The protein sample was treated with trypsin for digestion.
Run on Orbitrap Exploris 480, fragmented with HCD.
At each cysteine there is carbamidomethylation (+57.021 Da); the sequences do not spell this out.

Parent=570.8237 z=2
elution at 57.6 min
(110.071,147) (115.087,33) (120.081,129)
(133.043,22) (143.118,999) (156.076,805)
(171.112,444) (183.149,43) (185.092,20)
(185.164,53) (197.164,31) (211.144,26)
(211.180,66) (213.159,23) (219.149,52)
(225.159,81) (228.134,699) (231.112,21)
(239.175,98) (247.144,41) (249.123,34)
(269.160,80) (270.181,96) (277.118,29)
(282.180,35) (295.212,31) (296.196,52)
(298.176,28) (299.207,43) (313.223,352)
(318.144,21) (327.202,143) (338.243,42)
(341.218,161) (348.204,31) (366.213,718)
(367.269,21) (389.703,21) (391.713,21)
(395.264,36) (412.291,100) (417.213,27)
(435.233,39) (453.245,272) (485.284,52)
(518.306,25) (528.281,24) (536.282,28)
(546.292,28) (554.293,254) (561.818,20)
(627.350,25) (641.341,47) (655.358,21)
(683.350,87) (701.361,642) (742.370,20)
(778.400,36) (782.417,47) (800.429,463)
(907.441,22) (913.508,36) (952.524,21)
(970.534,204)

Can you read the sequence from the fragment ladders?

Neutral mass 1139.633 Da (precursor m/z 570.8237, 2+).

Beginning at water plus a proton (19.018), read the y ions from the C-terminus:
y1 156.076: +137.058 = H
y2 269.160: +113.084 = L/I
y3 366.213: +97.053 = P
y4 453.245: +87.032 = S
y5 554.293: +101.048 = T
y6 701.361: +147.068 = F
y7 800.429: +99.068 = V
y8 913.508: +113.079 = L/I
y9 970.534: +57.026 = G
What remains between the final y ion and the whole peptide (MH+)? 170.11 = maybe A + V, or G + L/I; order not shown

From the N-terminus, the b series, with one proton (1.007) as its origin:
b2 171.112: +170.105 = maybe A + V, or G + L/I; order not shown
b3 228.134: +57.022 = G
b4 341.218: +113.084 = L/I

So far the sequence reads <gap 170.105>GLVFTSPLH, with masses in place of the unread parts. Leu and Ile weigh the same, so both are written L.

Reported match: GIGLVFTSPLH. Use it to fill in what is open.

170.105 Da is GI, whose residues add up to 170.106.
The whole peptide comes to 1139.634 Da, against 1139.633 measured.

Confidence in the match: 99%
Labelled peaks: y1 156.08, y2 269.16, y3 366.21, y4 453.25, y5 554.29, y6 701.36, y7 800.43, y8 913.51, y9 970.53, b2 171.11, b3 228.13, b4 341.22, y3-18 348.20, y4-18 435.23, y5-18 536.28, y6-18 683.35, y7-18 782.42, y7-18^2+ 391.71, y9-18 952.52, a2 143.12, a4 313.22, precursor-18^2+ 561.82, internal PL-28 183.15, internal SP 185.09, internal LV-28 185.16, internal PL 211.14, internal LV 213.16, internal VF-28 219.15, internal FT-18 231.11, internal VF 247.14, internal FT 249.12, internal GLV 270.18, internal SPL 298.18, imm(H) 110.07, imm(F) 120.08